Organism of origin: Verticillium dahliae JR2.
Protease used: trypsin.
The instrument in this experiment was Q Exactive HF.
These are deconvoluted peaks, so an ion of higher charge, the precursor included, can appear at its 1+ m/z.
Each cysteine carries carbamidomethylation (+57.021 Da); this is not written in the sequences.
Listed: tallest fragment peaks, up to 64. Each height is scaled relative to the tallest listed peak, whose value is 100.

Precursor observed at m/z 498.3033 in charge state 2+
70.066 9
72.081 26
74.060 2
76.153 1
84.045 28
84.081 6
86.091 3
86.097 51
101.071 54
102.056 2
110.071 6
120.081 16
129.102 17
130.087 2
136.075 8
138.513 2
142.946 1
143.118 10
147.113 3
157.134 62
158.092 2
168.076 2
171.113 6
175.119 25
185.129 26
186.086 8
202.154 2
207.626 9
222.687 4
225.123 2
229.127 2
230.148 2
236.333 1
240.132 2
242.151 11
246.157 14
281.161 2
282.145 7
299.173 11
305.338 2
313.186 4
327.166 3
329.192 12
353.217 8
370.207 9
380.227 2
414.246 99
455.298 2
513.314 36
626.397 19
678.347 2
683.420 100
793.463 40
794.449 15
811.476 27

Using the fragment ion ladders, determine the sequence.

The 2+ precursor ion, m/z 498.3033, has neutral mass 994.592 Da.

y ions, from the C-terminus, starting at water plus a proton (19.018):
y1 175.119: +156.101 = R
y2 246.157: +71.038 = A
y4 414.246: +168.089 = a mass that would fit A + P
y5 513.314: +99.068 = V
y6 626.397: +113.083 = L/I
y7 683.420: +57.023 = G
y8 811.476: +128.056 = Q
Subtracting the last y ion from MH+: 184.12 = a mass that would fit A + L/I

Reading from the N-terminal end, the b series starts at a proton (1.007):
b2 185.129: +184.122 = a mass that would fit A + L/I
b3 313.186: +128.057 = Q
b4 370.207: +57.021 = G

These singly charged ions give only part of the sequence: [gap 184.122]QGLV[gap 168.089]AR. Read L as L or I.

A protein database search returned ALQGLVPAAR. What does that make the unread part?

184.122 = AL (calculated 184.121)
168.089 = PA (calculated 168.090)
Its calculated mass is 994.592 Da, and the precursor gives 994.592.

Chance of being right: 99%
Fragment assignments: [(175.119, "y1"), (246.157, "y2"), (414.246, "y4"), (513.314, "y5"), (626.397, "y6"), (683.420, "y7"), (811.476, "y8"), (185.129, "b2"), (313.186, "b3"), (370.207, "b4"), (158.092, "y1-17"), (229.127, "y2-17"), (794.449, "y8-17"), (157.134, "a2"), (143.118, "int(GL-28)"), (171.113, "int(GL)"), (186.086, "int(QG)"), (240.132, "int(PAA)"), (242.151, "int(LQ)"), (299.173, "int(LQG)"), (70.066, "imm(P)"), (72.081, "imm(V)"), (84.045, "imm(Q-17)"), (86.097, "imm(L/I)"), (101.071, "imm(Q)")]